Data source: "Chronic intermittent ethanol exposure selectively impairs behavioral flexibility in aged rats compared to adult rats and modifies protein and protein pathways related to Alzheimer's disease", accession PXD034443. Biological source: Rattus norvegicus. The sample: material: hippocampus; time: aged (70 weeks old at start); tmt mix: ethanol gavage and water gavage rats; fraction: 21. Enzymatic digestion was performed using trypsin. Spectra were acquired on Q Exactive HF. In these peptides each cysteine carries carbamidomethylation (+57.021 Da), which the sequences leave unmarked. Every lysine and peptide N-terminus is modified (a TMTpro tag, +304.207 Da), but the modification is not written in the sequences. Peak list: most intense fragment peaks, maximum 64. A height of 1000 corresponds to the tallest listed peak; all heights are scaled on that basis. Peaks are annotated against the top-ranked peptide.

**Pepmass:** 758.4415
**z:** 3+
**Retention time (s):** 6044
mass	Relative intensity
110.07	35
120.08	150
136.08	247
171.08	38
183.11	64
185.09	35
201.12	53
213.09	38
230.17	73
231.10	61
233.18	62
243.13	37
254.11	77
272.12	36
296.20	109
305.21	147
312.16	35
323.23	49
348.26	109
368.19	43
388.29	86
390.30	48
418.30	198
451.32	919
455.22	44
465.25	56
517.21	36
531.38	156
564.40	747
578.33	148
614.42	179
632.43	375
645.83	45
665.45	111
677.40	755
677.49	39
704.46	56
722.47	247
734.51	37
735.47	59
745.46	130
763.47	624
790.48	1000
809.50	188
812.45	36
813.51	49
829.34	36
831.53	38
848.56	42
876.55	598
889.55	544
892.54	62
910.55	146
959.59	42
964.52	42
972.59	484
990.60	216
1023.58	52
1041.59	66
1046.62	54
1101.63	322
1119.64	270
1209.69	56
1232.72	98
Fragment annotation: 451.32: y1 +K; 564.40: y2 +L; 665.45: y3 +T; 722.47: y4 +G; 809.50: y5 +S; 910.55: y6 +T; 1041.59: y7 +M; 465.25: b1 +C; 578.33: b2 +I; 677.40: b3 +V; 790.48: b4 +L; 889.55: b5 +V; 990.60: b6 +T; 1119.64: b7 +E; 1232.72: b8 +L; 704.46: y4-18; 892.54: y6-18; 1023.58: y7-18; 972.59: b6-18; 1101.63: b7-18; 183.11: internal-VT-18; 201.12: internal-VT; 213.09: internal-TE-18; 231.10: internal-TE; 243.13: internal-EL; 305.21: cleaved tag
Proposed peptides: {"CIVLVTELMTSGTLK": "very strong, 99%"}
Molecular formula: C88[13C]14H179N19[15N]4O29S2; Monoisotopic mass: 2272.3032 Da; Precursor mass error: -0.2 ppm; Bond coverage: 14 of 14; Precursor neutral mass: 2272.303 Da